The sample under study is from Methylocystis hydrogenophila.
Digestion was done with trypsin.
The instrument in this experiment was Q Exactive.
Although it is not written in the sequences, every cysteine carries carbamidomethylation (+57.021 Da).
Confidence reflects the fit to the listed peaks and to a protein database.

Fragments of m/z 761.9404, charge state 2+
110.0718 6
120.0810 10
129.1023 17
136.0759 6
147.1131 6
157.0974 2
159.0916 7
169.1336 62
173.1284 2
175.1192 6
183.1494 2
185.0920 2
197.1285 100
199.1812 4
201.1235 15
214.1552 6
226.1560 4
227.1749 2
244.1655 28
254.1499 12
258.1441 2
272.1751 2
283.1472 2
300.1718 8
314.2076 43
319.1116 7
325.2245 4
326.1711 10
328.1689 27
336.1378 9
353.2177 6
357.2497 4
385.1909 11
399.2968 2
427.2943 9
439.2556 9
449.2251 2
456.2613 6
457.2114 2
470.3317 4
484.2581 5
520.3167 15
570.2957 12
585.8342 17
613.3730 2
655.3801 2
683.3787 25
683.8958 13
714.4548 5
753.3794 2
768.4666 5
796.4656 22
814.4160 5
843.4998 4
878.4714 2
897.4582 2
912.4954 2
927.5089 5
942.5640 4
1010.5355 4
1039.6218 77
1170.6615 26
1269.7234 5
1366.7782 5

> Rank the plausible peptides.
GVPVMPVEIMLLPK
Assignment confidence: 99%

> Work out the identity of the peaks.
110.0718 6 n/a
120.0810 10 n/a
129.1023 17 a2
136.0759 6 n/a
147.1131 6 y1
157.0974 2 b2
159.0916 7 n/a
169.1336 62 n/a
173.1284 2 n/a
175.1192 6 n/a
183.1494 2 n/a
185.0920 2 n/a
197.1285 100 n/a
199.1812 4 n/a
201.1235 15 n/a
214.1552 6 n/a
226.1560 4 a3
227.1749 2 n/a
244.1655 28 y2
254.1499 12 b3
258.1441 2 n/a
272.1751 2 n/a
283.1472 2 n/a
300.1718 8 n/a
314.2076 43 n/a
319.1116 7 n/a
325.2245 4 a4
326.1711 10 internal-PVE
328.1689 27 internal-PVM
336.1378 9 n/a
353.2177 6 b4
357.2497 4 y3
385.1909 11 n/a
399.2968 2 n/a
427.2943 9 n/a
439.2556 9 internal-PVEI
449.2251 2 n/a
456.2613 6 a5
457.2114 2 internal-MPVE
470.3317 4 y4
484.2581 5 b5
520.3167 15 y9 2+
570.2957 12 internal-PVEIM
585.8342 17 y10 2+
613.3730 2 n/a
655.3801 2 n/a
683.3787 25 internal-PVEIML
683.8958 13 y12 2+
714.4548 5 y6
753.3794 2 n/a
768.4666 5 n/a
796.4656 22 n/a
814.4160 5 n/a
843.4998 4 y7
878.4714 2 n/a
897.4582 2 n/a
912.4954 2 n/a
927.5089 5 n/a
942.5640 4 y8
1010.5355 4 n/a
1039.6218 77 y9
1170.6615 26 y10
1269.7234 5 y11
1366.7782 5 y12